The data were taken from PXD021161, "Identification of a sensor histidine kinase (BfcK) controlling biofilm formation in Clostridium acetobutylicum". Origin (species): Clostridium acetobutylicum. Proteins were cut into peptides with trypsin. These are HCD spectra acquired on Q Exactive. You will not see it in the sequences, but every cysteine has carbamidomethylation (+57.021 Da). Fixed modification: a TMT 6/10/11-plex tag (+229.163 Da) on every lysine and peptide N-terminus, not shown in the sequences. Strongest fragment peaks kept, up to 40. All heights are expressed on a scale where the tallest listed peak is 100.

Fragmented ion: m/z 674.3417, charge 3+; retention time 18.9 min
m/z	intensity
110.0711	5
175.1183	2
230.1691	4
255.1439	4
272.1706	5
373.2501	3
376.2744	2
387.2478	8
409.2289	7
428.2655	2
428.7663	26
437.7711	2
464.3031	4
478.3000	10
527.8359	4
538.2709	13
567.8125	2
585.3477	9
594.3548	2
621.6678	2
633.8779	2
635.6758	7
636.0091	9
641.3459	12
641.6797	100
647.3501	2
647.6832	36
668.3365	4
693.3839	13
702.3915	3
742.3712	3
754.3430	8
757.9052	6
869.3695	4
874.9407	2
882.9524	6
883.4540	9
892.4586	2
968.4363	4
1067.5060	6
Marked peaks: 175.1183 y1 +R | 272.1706 y2 +P | 409.2289 y3 +H | 538.2709 y4 +E | 754.3430 y6 +TD | 869.3695 y7 +D | 968.4363 y8 +V | 1067.5060 y9 +V | 387.2478 b3++ +KGE | 742.3712 b9++ | 255.1439 y2-NH3 | 428.7663 b4-H3PO4++ | 478.3000 b5-H3PO4++ | 527.8359 b6-H3PO4++ | 567.8125 b6-H2O++ | 585.3477 b7-H3PO4++ | 693.3839 b9-H3PO4++ | 757.9052 b10-H3PO4++ | 641.6797 prec-H3PO4+++ | 668.3365 prec-H2O+++ | 110.0711 H immonium | 230.1691 whole tag
Top candidate: KGET[Phospho]VVDTDEHPR
Match probability: 0.99
Mass error: +0.0 ppm
Cleavages seen: 9 of 12
From protein: Acetyl-CoA acetyltransferase (thlA, P45359)
Protein positions: 208-220
Observed mass: 2020.003 Da
Residues whose order the peaks leave open: K1-E3, T8-D9